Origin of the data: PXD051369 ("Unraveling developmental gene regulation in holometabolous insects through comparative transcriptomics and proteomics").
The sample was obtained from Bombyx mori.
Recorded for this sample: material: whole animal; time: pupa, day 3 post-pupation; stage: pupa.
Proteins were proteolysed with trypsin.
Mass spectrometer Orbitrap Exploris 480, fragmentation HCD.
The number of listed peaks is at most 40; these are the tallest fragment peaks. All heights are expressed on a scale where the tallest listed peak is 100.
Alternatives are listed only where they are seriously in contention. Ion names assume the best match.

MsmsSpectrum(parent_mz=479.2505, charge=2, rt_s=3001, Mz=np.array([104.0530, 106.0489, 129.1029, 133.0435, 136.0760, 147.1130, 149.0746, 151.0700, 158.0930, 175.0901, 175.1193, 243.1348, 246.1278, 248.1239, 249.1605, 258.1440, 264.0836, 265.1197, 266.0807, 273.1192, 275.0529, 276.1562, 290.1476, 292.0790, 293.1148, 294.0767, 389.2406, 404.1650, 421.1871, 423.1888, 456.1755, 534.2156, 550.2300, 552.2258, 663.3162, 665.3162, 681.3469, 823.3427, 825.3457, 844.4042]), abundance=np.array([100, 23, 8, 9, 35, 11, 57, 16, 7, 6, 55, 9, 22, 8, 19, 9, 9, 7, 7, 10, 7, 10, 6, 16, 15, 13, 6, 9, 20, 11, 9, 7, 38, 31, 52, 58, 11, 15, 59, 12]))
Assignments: 147.1130 y1, 276.1562 y2, 389.2406 y3, 681.3469 y5, 844.4042 y6, 129.1029 y1-H2O, 258.1440 y2-H2O, 249.1605 a2, 136.0760 immonium Y
Suggested sequence: IYEYIEK (90%)
Modified residues: none
Chemical formula: C46H68N8O14
Theoretical neutral mass: 956.4855 Da
Explained intensity: 15%
Protein: Alanine--glyoxylate aminotransferase 2, mitochondrial (A0A8R1WNI7)
Protein positions: 118-124
Further peaks fit a co-eluting peptide: MC(cam)IEMDR, charge 2, m/z 477.70; its peaks: 175.1193 y1, 290.1476 y2, 292.0790 b2, 421.1871 y3, 550.2300 y4, 663.3162 y5, 823.3427 y6